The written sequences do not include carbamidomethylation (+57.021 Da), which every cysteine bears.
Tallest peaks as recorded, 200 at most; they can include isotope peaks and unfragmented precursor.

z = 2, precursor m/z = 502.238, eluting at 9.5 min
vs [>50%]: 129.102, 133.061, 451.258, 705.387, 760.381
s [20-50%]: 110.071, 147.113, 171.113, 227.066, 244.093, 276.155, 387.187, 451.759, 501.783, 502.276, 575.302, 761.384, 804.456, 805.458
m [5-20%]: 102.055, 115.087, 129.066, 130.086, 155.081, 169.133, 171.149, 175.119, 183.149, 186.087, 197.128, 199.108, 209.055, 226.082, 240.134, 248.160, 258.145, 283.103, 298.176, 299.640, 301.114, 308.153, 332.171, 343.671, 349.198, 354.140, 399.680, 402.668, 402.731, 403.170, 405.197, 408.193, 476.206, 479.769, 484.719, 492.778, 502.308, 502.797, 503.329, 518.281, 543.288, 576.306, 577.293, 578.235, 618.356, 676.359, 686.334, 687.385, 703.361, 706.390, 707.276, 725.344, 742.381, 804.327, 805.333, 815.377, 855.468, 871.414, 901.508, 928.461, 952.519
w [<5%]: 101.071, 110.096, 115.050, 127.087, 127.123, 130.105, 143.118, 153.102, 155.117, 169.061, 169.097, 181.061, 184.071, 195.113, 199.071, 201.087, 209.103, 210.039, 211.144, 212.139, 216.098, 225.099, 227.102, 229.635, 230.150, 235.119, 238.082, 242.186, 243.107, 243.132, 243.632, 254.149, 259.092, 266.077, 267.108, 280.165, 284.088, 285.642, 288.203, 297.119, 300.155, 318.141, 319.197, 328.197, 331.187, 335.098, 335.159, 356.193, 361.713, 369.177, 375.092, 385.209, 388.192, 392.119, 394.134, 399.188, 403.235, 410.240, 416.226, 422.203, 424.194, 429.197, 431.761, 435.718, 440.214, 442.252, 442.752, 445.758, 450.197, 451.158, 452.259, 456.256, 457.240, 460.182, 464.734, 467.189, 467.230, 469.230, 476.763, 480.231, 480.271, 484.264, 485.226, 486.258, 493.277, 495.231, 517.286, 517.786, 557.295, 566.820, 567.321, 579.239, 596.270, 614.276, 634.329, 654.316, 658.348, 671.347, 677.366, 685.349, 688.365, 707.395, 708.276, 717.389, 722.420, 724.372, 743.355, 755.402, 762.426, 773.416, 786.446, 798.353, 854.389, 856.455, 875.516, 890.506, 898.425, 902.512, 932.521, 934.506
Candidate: DQGQGLEEK 0.99
Intensity explained: 32% | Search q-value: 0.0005 | Protein: Cardiomyopathy-associated protein 5 (CMYA5, Q8N3K9) | Order not fixed by the main ion series: D1-Q2
Explained peaks: [(101.07, "imm Q"), (102.06, "imm E"), (129.10, "y1-H2O"), (130.09, "y1-NH3"), (130.11, "y1-H2O isotope"), (147.11, "y1"), (216.10, "a2"), (226.08, "b2-H2O"), (227.07, "b2-NH3"), (243.11, "int. GQG"), (244.09, "b2"), (258.15, "y2-H2O"), (276.16, "y2"), (283.10, "b3-H2O"), (284.09, "b3-NH3"), (300.16, "int. GLE"), (301.11, "b3"), (343.67, "y6-NH3 2+"), (356.19, "int. GQGL"), (387.19, "y3-H2O"), (388.19, "y3-H2O isotope"), (405.20, "y3"), (429.20, "int. GLEE"), (435.72, "y8-H2O 2+"), (518.28, "y4"), (557.30, "y5-H2O"), (575.30, "y5"), (576.31, "y5 isotope"), (685.35, "y6-H2O"), (686.33, "y6-NH3"), (703.36, "y6"), (743.36, "y7-NH3"), (760.38, "y7"), (761.38, "y7 isotope"), (871.41, "y8-NH3")]
Probably mixed in: TPVSDRVTK, charge 2, m/z 501.78; its peaks: b2 199.11, y2 248.16, b3 298.18, b4 385.21, y4 503.33, y5 618.36, y6 705.39, b7 755.40, y7 804.46, b8 856.46, y8 901.51

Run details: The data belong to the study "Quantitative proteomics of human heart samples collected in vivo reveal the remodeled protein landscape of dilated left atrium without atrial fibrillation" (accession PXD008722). The sample was prepared from Homo sapiens. The sample: material: right atrium biopsy; clinical group: mitral valve regurgitation; fraction: 3. Enzymatic digestion was performed using trypsin. Peptides were fragmented with HCD and the spectra were recorded on Q Exactive.